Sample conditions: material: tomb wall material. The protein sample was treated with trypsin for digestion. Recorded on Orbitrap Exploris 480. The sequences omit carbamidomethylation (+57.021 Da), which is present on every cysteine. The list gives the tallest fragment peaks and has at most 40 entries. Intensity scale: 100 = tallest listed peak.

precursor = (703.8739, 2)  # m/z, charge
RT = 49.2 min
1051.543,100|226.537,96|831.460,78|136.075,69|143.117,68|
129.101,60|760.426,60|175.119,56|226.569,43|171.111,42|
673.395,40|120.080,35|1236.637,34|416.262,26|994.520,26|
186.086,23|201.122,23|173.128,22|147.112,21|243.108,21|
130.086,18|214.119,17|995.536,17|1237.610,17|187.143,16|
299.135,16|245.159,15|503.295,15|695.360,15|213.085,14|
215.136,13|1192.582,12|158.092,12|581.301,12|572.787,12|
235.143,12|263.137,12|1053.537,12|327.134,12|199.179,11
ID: AVGQGYASGLRGIAS (0.99)
Modified residues: none
Theoretical neutral mass: 1405.7314 Da
Precursor error: +1.3 ppm
Intensity explained: 50%
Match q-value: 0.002
Residues the ladder does not order: A1-V2, G3-Q4, G9-L10, R11-S15
Annotation:
1051.543,100 "y11"|226.537,96 "unknown"|831.460,78 "y9"|136.075,69 "Imm-Y"|143.117,68 "a2"|
129.101,60 "unknown"|760.426,60 "y8"|175.119,56 "unknown"|226.569,43 "unknown"|171.111,42 "b2"|
673.395,40 "y7"|120.080,35 "unknown"|1236.637,34 "y13"|416.262,26 "unknown"|994.520,26 "y10"|
186.086,23 "internal GQ"|201.122,23 "unknown"|173.128,22 "unknown"|147.112,21 "unknown"|243.108,21 "internal GQG"|
130.086,18 "unknown"|214.119,17 "unknown"|995.536,17 "unknown"|1237.610,17 "unknown"|187.143,16 "unknown"|
299.135,16 "unknown"|245.159,15 "unknown"|503.295,15 "y5"|695.360,15 "parent-NH3++"|213.085,14 "unknown"|
215.136,13 "unknown"|1192.582,12 "unknown"|158.092,12 "internal GQ-CO"|581.301,12 "y12-H2O++"|572.787,12 "unknown"|
235.143,12 "unknown"|263.137,12 "unknown"|1053.537,12 "unknown"|327.134,12 "unknown"|199.179,11 "unknown"